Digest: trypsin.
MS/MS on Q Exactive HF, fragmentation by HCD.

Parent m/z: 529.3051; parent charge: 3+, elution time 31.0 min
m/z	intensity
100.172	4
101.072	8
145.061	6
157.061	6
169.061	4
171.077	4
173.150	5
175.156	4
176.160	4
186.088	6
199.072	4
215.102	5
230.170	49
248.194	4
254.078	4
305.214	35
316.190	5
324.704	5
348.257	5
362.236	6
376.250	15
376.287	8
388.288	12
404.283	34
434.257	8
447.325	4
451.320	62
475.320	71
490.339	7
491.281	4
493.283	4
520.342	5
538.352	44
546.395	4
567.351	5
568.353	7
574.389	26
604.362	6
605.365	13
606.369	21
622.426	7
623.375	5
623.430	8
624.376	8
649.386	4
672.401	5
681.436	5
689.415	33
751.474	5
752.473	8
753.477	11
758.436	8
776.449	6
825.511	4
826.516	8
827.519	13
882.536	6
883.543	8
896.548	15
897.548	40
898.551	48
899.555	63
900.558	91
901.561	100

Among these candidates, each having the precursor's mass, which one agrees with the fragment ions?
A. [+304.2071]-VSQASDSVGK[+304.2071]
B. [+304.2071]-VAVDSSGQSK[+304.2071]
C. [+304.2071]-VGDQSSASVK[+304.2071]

Answer B: [+304.2071]-VAVDSSGQSK[+304.2071]. The b and y ions that match come to 2 for A, 7 for B and 3 for C.

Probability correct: 99%
Labelled peaks:
- y1, 451.320
- y2, 538.352
- b1, 404.283
- b2, 475.320
- b3, 574.389
- b4, 689.415
- b5, 776.449
- y2-H2O, 520.342
- y3-NH3, 649.386
- y3-H2O^2, 324.704
- b5-H2O, 758.436
- a1, 376.287
- a2, 447.325
- a3, 546.395
- imm(Q), 101.072
- cleaved tag, 305.214